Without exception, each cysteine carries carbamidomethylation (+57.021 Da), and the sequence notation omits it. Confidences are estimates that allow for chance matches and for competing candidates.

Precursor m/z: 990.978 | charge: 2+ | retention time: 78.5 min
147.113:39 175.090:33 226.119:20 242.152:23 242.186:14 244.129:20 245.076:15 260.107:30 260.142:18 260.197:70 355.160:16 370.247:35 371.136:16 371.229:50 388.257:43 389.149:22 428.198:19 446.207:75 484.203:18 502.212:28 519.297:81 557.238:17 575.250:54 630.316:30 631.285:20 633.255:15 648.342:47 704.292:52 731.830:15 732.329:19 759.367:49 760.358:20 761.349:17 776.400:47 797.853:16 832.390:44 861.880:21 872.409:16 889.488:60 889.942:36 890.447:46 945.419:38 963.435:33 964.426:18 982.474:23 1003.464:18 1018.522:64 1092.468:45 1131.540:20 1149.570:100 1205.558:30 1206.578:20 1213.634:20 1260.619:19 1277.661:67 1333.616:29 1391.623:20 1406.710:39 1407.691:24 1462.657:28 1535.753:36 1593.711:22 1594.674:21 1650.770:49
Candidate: AMKDEEKMEIQEMQLK
Assignment confidence: weak
Other contenders: AMKDEEKMELQEMQLK (weak)
Observed mass: 1979.941 Da
Ions assigned, taking the likeliest candidate:
147.113  y1
175.090  a2
242.152  internal IQ
242.186  y2-H2O
244.129  internal KD
245.076  internal DE
260.107  internal MQ
260.142  internal MK
260.197  y2
370.247  y3-H2O
371.229  y3-NH3
388.257  y3
389.149  internal QEM
428.198  b4-H2O
446.207  b4
502.212  internal KDEE
519.297  y4
557.238  b5-H2O
575.250  b5
648.342  y5
704.292  b6
731.830  b12^2+
732.329  b12^2+ 13C
759.367  y6-NH3
776.400  y6
832.390  b7
889.488  y7
889.942  y14^2+
890.447  y14^2+ 13C
945.419  b8-H2O
963.435  b8
982.474  precursor-NH3^2+
1018.522  y8
1092.468  b9
1149.570  y9
1205.558  b10
1277.661  y10
1333.616  b11
1406.710  y11
1462.657  b12
1535.753  y12
1593.711  b13
1650.770  y13

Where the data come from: The sample was sourced from Homo sapiens. Sample conditions: material: colon mucosa biopsy; clinical group: rheumatoid arthritis, gastrointestinal healthy; method: label-free LC-MS/MS, Q Exactive Plus, positive DDA. The protease here was trypsin. Acquired with HCD fragmentation.